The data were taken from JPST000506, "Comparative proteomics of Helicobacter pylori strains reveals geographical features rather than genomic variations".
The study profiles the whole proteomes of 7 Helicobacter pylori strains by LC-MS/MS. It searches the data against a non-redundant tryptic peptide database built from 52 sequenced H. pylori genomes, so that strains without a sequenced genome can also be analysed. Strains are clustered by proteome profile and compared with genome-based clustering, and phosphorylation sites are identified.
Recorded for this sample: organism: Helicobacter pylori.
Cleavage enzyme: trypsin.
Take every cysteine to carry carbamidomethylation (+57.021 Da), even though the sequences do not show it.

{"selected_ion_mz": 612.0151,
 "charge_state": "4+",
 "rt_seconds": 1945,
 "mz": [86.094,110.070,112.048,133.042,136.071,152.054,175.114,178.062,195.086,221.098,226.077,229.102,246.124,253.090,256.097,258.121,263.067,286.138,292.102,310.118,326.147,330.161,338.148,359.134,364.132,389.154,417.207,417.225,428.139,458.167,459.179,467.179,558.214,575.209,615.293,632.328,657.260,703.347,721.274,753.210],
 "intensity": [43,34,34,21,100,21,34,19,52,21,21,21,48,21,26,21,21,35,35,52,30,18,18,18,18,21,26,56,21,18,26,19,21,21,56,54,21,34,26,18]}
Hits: {"GHDM[Oxidation]TYICLDNENYANTGGQR": "fairly confident, 90%"}
Chemical formula: C99H149N31O38S2; Calculated monoisotopic mass: 2444.0121 Da; Explained intensity: 44%; Bond coverage: 8 of 20; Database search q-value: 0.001; Observed mass: 2444.031 Da
Annotated peaks: y4 = 417.225 | y6-NH3 = 615.293 | y6 = 632.328 | b2 = 195.086 | b3 = 310.118 | immonium L/I = 86.094 | b3-H2O = 292.102 | y1 = 175.114 | immonium H = 110.070 | y7 = 703.347 | b6 = 721.274 | immonium C(cam) = 133.042 | CLD internal = 389.154 | b5 = 558.214